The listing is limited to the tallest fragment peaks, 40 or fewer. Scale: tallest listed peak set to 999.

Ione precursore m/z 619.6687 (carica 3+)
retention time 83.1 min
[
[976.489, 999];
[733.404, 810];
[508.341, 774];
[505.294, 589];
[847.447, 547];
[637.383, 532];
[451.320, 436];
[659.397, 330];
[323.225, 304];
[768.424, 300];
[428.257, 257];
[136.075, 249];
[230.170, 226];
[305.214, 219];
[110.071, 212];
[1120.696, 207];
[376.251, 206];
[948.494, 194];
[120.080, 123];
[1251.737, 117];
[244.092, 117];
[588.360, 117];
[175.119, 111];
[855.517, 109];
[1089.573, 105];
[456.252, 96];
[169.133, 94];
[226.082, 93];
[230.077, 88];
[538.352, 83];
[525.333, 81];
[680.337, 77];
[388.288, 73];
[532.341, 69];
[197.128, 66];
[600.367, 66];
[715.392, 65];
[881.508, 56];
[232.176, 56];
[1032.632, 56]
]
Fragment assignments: 976.489: b6+, 733.404: b4+, 508.341: y2+, 505.294: b2+, 847.447: b5+, 637.383: y3+, 451.320: y1+, 768.424: y4+, 305.214: whole tag, 376.251: b1+, 948.494: a6+, 244.092: int NE, 1089.573: b7+, 226.082: int NE-H2O, 230.077: int DN, 600.367: b3-H2O+, 715.392: b4-H2O+, 881.508: y5+
Possible peptides:
1) [TMTpro]-AELDNELMEGK[TMTpro] (secure, 99%)
PTMs: a TMTpro tag on the N-terminus and a TMTpro tag on K11; Theoretical neutral mass: 1855.9847 Da; Precursor mass error: -0.2 ppm; Explained intensity: 67%; Bond coverage: 9 of 10; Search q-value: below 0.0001; Precursor neutral mass: 1855.984 Da; Order not shown by the fragments: L3-D4

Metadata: Origin (species): Mus musculus. Recorded for this sample: material: chondrocytes; extract: total protein (unenriched); fraction: 05. Enzyme: trypsin. MS/MS acquired on Orbitrap Fusion Lumos.